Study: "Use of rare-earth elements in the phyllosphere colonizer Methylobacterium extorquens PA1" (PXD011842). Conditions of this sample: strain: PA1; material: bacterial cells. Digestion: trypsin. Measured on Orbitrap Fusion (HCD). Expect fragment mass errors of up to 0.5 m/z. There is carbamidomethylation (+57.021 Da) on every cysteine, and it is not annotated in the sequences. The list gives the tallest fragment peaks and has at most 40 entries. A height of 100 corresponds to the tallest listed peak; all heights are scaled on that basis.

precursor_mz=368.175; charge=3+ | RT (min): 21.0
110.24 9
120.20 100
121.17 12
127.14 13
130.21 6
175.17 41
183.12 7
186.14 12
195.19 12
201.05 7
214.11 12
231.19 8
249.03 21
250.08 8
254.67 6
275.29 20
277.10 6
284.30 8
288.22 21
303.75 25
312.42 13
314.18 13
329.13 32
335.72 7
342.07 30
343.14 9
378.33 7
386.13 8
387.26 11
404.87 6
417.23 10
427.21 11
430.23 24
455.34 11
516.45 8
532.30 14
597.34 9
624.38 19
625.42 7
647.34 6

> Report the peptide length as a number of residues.
The peptide has 10 residues.

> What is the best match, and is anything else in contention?
1) FEAMGHTPGR (prob. 99%)

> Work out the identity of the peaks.
  175.17 y1
  329.13 y3
  430.23 y4
  284.30 y5^2+
  624.38 y6
  378.33 y7^2+
  277.10 b2
  214.11 y2-18
  404.87 y8-18^2+
  427.21 b8-18^2+
  249.03 a2
  110.24 imm(H)
  120.20 imm(F)
  625.42 y6 isotope

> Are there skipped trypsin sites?
It has none.

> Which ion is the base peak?
m/z 120.20 is due to imm(F), that is, the immonium ion of phenylalanine.